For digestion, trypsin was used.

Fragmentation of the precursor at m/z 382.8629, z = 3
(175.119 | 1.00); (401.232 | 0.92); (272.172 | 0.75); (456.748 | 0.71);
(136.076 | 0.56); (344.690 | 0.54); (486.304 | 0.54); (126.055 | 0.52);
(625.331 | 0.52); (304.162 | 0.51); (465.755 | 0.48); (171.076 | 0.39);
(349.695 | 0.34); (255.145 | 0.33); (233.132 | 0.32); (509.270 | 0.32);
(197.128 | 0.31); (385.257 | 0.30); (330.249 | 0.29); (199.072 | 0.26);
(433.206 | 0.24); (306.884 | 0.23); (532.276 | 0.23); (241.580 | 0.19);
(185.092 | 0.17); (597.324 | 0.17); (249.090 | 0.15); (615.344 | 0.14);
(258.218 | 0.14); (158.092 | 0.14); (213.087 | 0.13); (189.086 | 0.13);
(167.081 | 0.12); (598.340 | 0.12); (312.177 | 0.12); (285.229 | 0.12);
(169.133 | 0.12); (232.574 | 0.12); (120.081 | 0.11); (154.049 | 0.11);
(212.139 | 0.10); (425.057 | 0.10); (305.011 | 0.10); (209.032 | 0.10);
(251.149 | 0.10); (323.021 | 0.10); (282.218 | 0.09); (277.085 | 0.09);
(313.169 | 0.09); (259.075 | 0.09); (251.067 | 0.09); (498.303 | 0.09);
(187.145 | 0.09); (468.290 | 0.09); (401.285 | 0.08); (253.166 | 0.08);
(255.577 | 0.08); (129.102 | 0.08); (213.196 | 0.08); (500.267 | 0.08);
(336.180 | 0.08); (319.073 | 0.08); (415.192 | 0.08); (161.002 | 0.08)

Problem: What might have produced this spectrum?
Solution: ESELRVEER (near certain, 99%)

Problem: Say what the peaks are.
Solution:
175.12 → y(1)
304.16 → y(2)
433.21 → y(3)
532.28 → y(4)
344.69 → y(5)^2+
401.23 → y(6)^2+
465.76 → y(7)^2+
509.27 → y(8)^2+
158.09 → y(1)-17
415.19 → y(3)-18
336.18 → y(5)-17^2+
456.75 → y(7)-18^2+
500.27 → y(8)-18^2+
199.07 → b(2)-18
189.09 → a(2)
498.30 → int(ELRV)